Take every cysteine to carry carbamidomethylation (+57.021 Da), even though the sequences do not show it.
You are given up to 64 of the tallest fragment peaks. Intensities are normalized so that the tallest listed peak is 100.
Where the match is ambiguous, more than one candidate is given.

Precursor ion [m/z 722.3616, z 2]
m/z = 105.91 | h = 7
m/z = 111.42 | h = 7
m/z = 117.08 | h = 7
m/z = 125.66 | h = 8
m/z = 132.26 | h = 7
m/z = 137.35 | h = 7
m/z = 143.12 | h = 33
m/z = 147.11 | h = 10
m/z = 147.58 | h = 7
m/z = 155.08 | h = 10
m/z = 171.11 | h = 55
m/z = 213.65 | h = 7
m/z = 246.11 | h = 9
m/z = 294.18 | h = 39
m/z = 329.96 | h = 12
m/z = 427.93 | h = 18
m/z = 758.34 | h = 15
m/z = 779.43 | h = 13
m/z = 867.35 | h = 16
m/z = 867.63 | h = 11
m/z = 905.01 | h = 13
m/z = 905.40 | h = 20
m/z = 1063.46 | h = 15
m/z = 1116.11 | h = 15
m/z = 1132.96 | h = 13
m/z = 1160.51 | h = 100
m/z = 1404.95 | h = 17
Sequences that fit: {"AVLPGTFFDSDFK": "confident, 99%"}
Theoretical neutral mass: 1442.7082 Da; Precursor error: +0.3 ppm; Matched intensity: 60%; Bonds covered: 7 of 12; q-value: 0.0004; Measured neutral mass: 1442.709 Da
Peak annotations:
143.12: a2
147.11: y1
155.08: internal-PG
171.11: b2
294.18: y2
758.34: y6
905.40: y7
1063.46: y9
1160.51: y10

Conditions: Organism(s): Paramecium tetraurelia. Protein digestion was performed with trypsin. Instrument for these spectra: timsTOF Pro 2.